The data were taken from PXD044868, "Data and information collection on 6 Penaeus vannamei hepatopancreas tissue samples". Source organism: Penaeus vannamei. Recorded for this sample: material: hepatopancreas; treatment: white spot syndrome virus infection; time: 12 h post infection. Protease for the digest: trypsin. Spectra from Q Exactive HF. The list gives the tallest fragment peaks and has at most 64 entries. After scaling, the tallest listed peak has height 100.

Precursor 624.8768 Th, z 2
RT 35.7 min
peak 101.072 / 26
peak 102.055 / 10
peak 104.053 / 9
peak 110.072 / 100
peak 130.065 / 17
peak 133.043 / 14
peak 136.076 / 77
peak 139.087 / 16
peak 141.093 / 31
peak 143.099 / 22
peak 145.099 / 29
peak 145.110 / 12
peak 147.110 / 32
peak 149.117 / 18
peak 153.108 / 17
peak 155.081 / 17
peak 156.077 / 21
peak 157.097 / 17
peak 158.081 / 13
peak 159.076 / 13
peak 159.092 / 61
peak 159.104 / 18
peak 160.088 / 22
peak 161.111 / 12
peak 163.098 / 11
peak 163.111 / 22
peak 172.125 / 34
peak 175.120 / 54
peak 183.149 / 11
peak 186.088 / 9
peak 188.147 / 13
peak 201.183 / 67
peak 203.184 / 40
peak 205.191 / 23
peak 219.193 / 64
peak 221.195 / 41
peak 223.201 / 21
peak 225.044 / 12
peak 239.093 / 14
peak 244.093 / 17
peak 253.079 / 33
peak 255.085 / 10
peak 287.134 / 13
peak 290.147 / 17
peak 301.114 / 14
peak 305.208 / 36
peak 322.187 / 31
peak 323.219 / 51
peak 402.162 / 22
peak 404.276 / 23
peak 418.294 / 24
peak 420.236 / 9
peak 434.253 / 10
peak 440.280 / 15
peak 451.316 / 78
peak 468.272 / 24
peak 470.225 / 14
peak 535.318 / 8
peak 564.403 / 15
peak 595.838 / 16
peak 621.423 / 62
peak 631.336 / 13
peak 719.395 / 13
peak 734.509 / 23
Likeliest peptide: TGQDLIGLK(+304.21)
Estimated confidence: 90%
Modified residues: an iTRAQ 8-plex tag on K9
Chemical formula: C48[13C]7H97N14[15N]O17
Calculated mass: 1247.7392 Da
Precursor error: -0.1 ppm
Bond coverage: 7 of 8
Observed mass: 1247.739 Da
Matched peaks: 101.072 imm Q, 159.076 b_2+, 287.134 b_3+, 402.162 b_4+, 451.316 y_1+, 564.403 y_2+, 621.423 y_3+, 734.509 y_4+